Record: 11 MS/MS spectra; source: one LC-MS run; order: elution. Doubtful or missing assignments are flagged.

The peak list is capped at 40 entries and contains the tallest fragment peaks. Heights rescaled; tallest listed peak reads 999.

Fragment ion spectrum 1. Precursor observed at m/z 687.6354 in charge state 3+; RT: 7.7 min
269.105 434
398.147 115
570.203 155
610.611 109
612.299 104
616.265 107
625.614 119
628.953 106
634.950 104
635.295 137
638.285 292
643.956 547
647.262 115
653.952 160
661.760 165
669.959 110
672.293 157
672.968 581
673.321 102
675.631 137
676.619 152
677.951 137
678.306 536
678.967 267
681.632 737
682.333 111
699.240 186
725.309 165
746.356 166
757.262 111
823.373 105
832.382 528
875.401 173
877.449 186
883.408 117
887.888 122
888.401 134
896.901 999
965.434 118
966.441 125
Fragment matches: none
Rank 1: none found

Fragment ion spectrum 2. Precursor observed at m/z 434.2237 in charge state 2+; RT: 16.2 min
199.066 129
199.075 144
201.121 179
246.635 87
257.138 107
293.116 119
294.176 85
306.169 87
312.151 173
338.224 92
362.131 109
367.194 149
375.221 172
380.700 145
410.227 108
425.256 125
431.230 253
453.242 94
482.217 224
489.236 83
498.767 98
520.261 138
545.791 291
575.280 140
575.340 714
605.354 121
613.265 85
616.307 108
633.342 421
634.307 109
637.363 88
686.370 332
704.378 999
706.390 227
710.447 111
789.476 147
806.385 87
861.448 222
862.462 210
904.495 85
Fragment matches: 293.116: b2; 362.131: b3-18; 375.221: y3; 575.340: y5; 686.370: y6-18; 704.378: y6
Rank 1: YESLVEK
Confidence: 25%

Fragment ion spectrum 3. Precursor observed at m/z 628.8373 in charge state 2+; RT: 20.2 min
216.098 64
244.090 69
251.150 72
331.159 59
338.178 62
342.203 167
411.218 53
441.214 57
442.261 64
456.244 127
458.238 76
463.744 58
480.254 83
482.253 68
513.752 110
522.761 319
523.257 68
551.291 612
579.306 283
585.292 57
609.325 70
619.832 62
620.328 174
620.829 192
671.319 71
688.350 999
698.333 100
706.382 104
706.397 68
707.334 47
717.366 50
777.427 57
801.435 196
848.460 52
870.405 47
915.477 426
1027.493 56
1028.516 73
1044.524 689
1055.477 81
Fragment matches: 342.203: b3; 456.244: b4; 458.238: y7^2; 619.832: precursor-18^2; 620.328: precursor-17^2; 620.829: precursor-17^2 M+1; 671.319: y5-17; 688.350: y5; 801.435: y6; 915.477: y7
Rank 1: DILNLEQQQR
Confidence: 30%

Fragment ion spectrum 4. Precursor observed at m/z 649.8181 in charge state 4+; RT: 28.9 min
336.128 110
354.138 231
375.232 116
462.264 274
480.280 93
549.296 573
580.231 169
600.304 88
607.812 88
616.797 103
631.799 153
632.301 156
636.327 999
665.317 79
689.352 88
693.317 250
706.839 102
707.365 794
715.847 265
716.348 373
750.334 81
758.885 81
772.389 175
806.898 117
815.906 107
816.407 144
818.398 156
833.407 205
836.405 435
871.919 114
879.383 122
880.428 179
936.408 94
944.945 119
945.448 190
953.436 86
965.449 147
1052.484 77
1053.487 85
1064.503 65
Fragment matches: none
Rank 1: unassigned
Seems to contain ions of: TDHPEIGEGKPTPALSEEASSSSIR [z=4] - 354.138: b3; 462.264: y4; 549.296: y5; 636.327: y6; 693.317: b6; 707.365: y7; 836.405: y8; 879.383: b8; 936.408: b9; 965.449: y9; 1052.484: y10; 1064.503: b10

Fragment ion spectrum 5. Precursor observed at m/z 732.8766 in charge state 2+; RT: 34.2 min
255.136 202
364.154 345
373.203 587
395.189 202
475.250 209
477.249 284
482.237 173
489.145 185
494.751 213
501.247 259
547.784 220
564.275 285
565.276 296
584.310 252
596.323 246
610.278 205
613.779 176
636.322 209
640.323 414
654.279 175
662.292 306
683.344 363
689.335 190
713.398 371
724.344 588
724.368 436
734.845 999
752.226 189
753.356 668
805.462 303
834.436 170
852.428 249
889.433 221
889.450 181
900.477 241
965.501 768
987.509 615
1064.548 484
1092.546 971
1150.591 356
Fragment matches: none
Rank 1: unknown

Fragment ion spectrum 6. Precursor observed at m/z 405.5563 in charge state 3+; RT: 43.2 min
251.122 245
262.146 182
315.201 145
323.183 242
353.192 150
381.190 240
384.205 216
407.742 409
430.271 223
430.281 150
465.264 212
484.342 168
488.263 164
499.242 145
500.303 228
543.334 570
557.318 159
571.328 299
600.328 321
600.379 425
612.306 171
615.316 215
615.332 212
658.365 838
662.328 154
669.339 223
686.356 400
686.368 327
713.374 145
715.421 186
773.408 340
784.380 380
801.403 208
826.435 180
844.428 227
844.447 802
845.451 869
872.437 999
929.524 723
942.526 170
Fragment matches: 315.201: y3; 407.742: y7^2; 465.264: y8^2; 715.421: y6; 929.524: y8
Rank 1: VWDVRPFAPK
Confidence: 55%

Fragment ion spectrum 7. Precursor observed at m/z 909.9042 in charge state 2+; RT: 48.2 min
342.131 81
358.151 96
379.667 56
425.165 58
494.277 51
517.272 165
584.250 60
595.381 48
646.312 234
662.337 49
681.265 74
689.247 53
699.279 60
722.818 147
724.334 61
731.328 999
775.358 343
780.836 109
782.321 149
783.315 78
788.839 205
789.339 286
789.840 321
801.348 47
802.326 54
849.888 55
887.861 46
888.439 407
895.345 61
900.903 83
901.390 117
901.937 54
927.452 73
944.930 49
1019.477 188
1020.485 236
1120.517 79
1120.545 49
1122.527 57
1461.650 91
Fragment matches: none
Rank 1: none found

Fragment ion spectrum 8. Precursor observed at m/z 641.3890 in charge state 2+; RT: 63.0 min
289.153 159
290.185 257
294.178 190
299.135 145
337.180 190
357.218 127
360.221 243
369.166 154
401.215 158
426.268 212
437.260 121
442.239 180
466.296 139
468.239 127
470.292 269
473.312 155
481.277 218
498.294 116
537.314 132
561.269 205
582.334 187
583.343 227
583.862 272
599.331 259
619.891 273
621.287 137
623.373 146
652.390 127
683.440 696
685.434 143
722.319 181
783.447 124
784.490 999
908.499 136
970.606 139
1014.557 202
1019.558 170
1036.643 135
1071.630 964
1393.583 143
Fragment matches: none
Rank 1: unidentified

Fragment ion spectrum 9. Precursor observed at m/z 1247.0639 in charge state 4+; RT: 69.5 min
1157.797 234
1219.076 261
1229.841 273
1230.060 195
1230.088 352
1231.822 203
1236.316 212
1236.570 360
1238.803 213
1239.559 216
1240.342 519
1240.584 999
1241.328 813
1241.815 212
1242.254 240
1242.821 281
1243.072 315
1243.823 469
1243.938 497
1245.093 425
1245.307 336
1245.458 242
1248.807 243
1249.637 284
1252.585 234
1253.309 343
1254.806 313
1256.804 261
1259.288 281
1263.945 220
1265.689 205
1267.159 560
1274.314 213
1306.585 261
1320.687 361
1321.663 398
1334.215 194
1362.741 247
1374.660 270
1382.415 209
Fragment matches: none
Rank 1: not identified

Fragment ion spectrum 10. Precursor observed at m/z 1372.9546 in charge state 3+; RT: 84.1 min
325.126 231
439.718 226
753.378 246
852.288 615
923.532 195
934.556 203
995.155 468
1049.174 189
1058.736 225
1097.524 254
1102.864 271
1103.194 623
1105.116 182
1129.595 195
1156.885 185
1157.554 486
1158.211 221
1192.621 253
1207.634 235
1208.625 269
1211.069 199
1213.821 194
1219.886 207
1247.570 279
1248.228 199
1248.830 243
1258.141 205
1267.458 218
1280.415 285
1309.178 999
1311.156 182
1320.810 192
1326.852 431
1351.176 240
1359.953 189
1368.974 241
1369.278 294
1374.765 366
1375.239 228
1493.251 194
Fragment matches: none
Rank 1: none found

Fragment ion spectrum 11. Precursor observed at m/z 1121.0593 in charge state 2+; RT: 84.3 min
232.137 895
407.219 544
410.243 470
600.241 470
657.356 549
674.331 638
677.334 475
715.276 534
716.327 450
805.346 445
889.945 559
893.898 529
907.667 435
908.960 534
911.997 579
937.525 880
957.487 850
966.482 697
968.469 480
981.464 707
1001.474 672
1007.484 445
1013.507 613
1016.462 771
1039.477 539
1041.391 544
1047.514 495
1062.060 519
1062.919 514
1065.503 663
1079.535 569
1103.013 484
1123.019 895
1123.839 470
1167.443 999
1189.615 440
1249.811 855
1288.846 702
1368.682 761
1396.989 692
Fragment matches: none
Rank 1: no confident match

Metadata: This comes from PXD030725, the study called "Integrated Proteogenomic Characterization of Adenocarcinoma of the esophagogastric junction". organism=Homo sapiens. Sample conditions: material: esophagogastric junction tissue. For digestion, trypsin was used. These spectra were measured on autoflex.